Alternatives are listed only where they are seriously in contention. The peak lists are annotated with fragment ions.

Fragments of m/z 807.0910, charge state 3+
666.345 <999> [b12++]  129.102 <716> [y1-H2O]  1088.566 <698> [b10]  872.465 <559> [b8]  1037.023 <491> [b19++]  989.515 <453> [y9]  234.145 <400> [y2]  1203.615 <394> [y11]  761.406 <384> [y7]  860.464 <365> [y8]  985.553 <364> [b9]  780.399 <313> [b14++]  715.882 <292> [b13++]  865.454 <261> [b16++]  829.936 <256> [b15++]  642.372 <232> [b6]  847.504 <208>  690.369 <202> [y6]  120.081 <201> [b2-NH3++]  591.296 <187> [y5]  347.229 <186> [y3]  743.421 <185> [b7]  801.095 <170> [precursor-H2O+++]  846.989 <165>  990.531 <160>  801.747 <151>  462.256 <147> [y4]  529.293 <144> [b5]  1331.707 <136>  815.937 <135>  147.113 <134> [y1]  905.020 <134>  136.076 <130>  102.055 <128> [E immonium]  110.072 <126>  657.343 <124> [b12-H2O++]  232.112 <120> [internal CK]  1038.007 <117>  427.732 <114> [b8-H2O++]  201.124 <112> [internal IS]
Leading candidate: RVAAMLTELCKDVEVAVEDISK 0.99
PTMs: none
Elemental formula: C103H179N27O35S2
Precursor mass error: +0.6 ppm
Share of listed intensity explained: 86%
Bonds covered: 17 of 21
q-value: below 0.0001
Organism: Akkermansia muciniphila
Order taken from the database: R1-M5

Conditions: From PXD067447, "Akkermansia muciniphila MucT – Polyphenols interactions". The biological material was derived from Akkermansia muciniphila ATCC BAA-835. Conditions of this sample: strain: MucT (ATCC BAA-835); material: cells; medium: basal medium; treatment: vehicle control; time: 12 h. Protein digestion was performed with trypsin. Run on Orbitrap Exploris 480, fragmented with HCD.